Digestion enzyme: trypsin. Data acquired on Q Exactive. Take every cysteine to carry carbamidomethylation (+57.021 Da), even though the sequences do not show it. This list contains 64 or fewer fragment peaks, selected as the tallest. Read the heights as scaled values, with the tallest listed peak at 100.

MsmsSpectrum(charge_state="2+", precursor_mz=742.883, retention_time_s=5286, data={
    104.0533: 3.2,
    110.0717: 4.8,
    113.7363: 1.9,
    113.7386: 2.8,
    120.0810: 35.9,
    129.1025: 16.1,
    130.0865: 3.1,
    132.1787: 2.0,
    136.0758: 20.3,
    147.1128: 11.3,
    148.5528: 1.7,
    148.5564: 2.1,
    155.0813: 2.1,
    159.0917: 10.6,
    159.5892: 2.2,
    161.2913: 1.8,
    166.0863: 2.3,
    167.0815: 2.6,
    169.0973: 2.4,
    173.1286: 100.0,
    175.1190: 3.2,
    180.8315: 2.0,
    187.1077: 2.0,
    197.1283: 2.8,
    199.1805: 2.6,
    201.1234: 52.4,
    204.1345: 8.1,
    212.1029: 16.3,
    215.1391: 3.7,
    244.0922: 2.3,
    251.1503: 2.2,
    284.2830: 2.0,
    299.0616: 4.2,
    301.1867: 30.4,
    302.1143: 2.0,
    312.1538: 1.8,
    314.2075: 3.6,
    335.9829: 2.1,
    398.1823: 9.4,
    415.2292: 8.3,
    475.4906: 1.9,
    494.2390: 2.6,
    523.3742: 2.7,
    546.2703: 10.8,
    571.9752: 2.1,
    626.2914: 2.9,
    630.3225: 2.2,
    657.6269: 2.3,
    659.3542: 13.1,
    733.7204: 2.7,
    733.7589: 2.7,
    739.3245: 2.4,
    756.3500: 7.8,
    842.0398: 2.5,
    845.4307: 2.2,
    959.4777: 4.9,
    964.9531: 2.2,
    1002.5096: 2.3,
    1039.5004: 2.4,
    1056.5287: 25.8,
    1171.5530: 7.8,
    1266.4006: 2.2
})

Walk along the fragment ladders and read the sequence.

The precursor m/z of 742.883 at charge 2+ translates to a neutral mass of 1483.751 Da.

Reading the y ions from the C-terminus, with water plus a proton (19.018) as the start:
y1 147.1128: +128.0950 = K
y2 204.1345: +57.0217 = G
y3 301.1867: +97.0522 = P
y4 415.2292: +114.0425 = N
y5 546.2703: +131.0411 = M
y6 659.3542: +113.0839 = L/I
y7 845.4307: +186.0765 = W
y8 959.4777: +114.0470 = N
y9 1056.5287: +97.0510 = P
y10 1171.5530: +115.0243 = D
MH+ minus the last y ion: 313.21 = an unresolved gap

With a proton (1.007) as the starting point, the b ladder from the N-terminus reads:
b2 201.1234: +200.1161 = possibly L/I + S, or T + V (order not shown)
b3 314.2075: +113.0841 = L/I

So far the sequence reads [200.1161 Da]LDPNWLMNPGK, with masses in place of the unread parts. Any L could be I.

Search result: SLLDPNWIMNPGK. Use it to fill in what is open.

Gap 200.1161 -> SL (200.116)
Its calculated mass is 1483.749 Da, and the precursor gives 1483.751.

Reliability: very high, 99%
Peak labels: 104.0533 [M immonium], 129.1025 [y1-H2O], 130.0865 [y1-NH3], 147.1128 [y1], 155.0813 [int(PG)], 159.0917 [W immonium], 173.1286 [a2], 187.1077 [y2-NH3], 201.1234 [b2], 204.1345 [y2], 212.1029 [int(PN)], 301.1867 [y3], 314.2075 [b3], 398.1823 [int(PNW)], 415.2292 [y4], 546.2703 [y5], 659.3542 [y6], 756.3500 [int(PNWIMN)], 845.4307 [y7], 959.4777 [y8], 1039.5004 [y9-NH3], 1056.5287 [y9], 1171.5530 [y10]